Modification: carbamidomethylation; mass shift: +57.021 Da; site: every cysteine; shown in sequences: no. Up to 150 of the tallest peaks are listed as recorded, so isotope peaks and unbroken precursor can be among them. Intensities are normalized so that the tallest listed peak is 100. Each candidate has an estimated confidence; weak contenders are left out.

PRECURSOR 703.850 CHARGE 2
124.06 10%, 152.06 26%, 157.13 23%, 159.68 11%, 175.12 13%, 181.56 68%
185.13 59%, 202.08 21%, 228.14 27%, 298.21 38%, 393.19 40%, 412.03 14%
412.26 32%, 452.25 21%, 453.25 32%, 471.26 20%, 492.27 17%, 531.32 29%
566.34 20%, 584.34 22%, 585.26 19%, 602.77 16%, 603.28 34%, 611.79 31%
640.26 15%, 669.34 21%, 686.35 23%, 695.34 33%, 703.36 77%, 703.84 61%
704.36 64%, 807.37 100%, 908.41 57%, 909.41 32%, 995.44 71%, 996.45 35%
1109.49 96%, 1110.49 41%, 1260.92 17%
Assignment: ALINSTGEEVAM[Oxidation]R
Confidence in the match: near certain, 99%
Mods: oxidation on M12; Calculated mass: 1405.6871 Da; Taxon: Mus musculus; Observed mass: 1405.685 Da; Residues the ladder does not order: A1-L2, G7-V10, A11-M12
Ion assignments: {"157.13": "a2", "175.12": "y1", "185.13": "b2", "202.08": "NS internal", "228.14": "IN internal", "298.21": "b3", "393.19": "y3", "412.26": "b4", "611.79": "y11^2", "686.35": "y6-64", "695.34": "parent-17^2", "807.37": "y7", "908.41": "y8", "909.41": "y8 13C", "995.44": "y9", "996.45": "y9 13C", "1109.49": "y10", "1110.49": "y10 13C"}

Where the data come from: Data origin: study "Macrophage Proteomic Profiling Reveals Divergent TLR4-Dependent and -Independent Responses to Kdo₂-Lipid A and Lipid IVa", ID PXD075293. The analysed material came from Mus musculus. Immortalized mouse bone-marrow-derived macrophages were stimulated with hexa-acylated Kdo2-lipid A or tetra-acylated lipid IVa extracellularly, by transfection, or by Pam3CSK4 priming followed by transfection (non-canonical inflammasome stimulation), and profiled by label-free proteomics. These runs are a pilot comparing acyloxyacyl hydrolase (AOAH) knockout and wild-type macrophages under double stimulation with Kdo2-lipid A. Recorded for this sample: strain: immortalized bone-marrow-derived macrophages (iBMDM); material: cells; genotype: AOAH knockout; treatment: Pam3CSK4 priming then transfected Kdo2-lipid A (double stimulation); time: 6 h priming then 24 h transfection. Cleaved with trypsin. Acquired on LTQ Orbitrap Elite with HCD.